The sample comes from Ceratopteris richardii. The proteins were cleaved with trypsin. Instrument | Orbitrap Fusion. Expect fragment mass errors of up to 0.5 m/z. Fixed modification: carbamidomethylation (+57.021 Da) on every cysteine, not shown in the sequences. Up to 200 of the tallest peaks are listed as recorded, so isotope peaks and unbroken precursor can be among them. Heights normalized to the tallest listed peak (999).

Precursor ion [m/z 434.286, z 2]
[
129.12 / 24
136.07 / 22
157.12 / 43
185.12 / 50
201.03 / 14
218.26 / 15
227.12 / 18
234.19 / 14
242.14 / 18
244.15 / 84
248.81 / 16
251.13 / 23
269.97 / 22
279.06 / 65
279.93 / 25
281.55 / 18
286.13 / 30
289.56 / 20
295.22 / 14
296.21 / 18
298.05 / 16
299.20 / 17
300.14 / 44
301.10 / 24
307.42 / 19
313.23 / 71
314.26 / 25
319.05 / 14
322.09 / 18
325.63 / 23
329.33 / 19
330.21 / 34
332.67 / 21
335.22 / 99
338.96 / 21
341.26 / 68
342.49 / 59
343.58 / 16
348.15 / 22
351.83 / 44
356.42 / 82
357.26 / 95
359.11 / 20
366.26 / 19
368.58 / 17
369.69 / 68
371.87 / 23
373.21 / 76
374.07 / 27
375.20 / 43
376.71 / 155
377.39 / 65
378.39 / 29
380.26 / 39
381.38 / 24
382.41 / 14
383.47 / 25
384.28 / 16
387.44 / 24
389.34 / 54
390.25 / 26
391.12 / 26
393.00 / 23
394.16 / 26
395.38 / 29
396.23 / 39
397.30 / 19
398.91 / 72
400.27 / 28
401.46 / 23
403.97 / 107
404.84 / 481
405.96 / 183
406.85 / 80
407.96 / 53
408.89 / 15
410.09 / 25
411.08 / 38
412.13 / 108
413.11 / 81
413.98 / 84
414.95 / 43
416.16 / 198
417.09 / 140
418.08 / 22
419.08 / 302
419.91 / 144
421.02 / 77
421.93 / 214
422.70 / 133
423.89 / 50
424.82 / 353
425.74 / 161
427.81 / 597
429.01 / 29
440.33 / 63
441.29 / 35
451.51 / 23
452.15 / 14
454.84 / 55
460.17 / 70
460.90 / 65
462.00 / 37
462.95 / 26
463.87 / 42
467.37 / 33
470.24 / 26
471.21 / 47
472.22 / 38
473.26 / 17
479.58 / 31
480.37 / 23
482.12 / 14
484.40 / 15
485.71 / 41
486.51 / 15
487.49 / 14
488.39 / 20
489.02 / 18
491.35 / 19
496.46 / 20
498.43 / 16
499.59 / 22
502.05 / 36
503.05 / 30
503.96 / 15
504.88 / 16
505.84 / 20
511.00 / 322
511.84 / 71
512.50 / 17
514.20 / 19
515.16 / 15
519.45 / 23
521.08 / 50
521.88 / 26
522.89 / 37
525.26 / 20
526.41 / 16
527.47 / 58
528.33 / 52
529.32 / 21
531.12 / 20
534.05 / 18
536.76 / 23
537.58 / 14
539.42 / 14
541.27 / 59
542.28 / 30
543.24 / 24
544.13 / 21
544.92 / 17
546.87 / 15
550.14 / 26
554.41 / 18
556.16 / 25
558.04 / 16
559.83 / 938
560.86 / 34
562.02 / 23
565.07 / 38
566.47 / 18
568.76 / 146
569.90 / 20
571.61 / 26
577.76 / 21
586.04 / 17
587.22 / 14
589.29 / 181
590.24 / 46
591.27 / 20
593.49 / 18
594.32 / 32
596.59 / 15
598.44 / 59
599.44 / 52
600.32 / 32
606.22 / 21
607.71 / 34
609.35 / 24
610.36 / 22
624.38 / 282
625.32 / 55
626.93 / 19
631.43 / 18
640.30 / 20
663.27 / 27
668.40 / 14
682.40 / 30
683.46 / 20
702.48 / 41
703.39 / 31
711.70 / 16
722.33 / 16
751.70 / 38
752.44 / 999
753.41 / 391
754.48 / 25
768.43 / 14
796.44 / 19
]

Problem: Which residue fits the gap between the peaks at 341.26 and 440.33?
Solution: The difference is 99.07, which corresponds to valine (V), residue mass 99.07.

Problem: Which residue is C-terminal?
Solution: P, that is, proline.

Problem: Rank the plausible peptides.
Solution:
  VGLAVALKP (99%)

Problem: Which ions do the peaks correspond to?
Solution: 244.15 y2+, 357.26 y3+, 356.42 y7++, 157.12 b2+, 341.26 b4+, 440.33 b5+, 624.38 b7+, 752.44 b8+, 376.71 b8++, 129.12 a2+, 424.82 precursor-H2O++, 625.32 b7+ 13C, 753.41 b8+ 13C

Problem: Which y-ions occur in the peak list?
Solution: y2, y3 and y7.